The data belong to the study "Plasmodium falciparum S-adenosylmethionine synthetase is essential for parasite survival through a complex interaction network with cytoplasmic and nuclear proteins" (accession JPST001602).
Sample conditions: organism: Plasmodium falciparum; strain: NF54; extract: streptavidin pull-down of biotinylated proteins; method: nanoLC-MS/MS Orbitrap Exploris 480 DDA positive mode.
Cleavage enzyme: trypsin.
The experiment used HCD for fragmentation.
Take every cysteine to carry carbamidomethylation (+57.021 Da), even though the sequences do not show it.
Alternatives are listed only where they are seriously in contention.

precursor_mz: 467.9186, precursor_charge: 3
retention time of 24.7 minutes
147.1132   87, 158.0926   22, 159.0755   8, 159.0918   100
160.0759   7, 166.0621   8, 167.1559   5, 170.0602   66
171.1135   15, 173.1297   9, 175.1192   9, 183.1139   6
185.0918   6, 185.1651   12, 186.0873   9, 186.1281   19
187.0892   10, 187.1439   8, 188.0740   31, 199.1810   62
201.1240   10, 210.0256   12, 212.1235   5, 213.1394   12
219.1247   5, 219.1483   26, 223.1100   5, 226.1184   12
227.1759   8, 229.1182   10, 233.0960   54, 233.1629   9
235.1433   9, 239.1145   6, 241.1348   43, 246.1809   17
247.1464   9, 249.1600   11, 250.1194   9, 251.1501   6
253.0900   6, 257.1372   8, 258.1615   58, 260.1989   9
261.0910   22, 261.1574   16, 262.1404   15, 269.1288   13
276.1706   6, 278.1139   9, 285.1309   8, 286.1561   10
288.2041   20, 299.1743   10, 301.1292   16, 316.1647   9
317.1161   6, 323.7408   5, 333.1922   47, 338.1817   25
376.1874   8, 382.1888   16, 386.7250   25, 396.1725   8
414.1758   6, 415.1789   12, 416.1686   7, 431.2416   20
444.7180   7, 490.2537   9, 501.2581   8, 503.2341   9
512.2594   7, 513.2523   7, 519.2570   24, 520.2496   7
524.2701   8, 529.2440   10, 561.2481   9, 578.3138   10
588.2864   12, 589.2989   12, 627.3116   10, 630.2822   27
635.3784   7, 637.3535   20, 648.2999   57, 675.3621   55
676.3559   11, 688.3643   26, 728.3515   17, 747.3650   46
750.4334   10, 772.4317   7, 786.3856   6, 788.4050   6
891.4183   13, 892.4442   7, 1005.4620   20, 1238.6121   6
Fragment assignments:
- y(1), 147.1132
- y(2), 262.1404
- y(4), 490.2537
- y(5), 627.3116
- y(6), 728.3515
- y(7), 891.4183
- y(8), 1005.4620
- y(8)²⁺, 503.2341
- y(10)²⁺, 588.2864
- b(2), 227.1759
- y(3)-H2O²⁺, 187.0892
- b(11)-NH3, 1238.6121
- a(2), 199.1810
Putative peptide: IIGINYTHVEDK
Assignment confidence: almost certain
PTMs: none
Molecular formula: C63H100N16O20
Calculated mass: 1400.7300 Da
Mass error: +2.8 ppm
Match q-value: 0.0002